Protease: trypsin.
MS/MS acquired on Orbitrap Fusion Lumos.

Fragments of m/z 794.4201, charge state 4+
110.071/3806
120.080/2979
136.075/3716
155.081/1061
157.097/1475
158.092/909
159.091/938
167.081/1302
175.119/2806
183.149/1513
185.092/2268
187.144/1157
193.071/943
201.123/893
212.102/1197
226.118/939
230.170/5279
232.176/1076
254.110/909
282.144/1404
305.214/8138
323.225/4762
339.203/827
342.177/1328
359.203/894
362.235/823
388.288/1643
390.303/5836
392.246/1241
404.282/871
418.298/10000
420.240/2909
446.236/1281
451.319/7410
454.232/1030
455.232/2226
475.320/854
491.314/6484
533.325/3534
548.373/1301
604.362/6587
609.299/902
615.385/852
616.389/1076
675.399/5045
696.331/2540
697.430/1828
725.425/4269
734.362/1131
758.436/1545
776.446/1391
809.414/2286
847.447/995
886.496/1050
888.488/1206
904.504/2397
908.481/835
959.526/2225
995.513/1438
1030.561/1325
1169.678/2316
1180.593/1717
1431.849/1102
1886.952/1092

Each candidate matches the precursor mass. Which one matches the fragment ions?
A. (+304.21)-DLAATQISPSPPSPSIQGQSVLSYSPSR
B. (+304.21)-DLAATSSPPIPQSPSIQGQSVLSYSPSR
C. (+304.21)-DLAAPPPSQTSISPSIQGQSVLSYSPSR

A: (+304.21)-DLAATQISPSPPSPSIQGQSVLSYSPSR.

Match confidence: 99%
Peak labels: 305.214 = whole tag, 604.362 = b3+, 675.399 = b4+, 136.075 = Imm-Y, 533.325 = b2+, 420.240 = b1+, 175.119 = y1+, 696.331 = y6+, 904.504 = b6+, 809.414 = y7+, 1180.593 = y11+, 758.436 = b5-H2O+, 995.513 = y9+, 282.144 = int. PSP, 776.446 = b5+, 342.177 = y3-NH3+, 446.236 = y4+, 392.246 = a1+, 1886.952 = y18+, 886.496 = b6-H2O+, 158.092 = y1-NH3+, 609.299 = y5+, 359.203 = y3+, 908.481 = y8+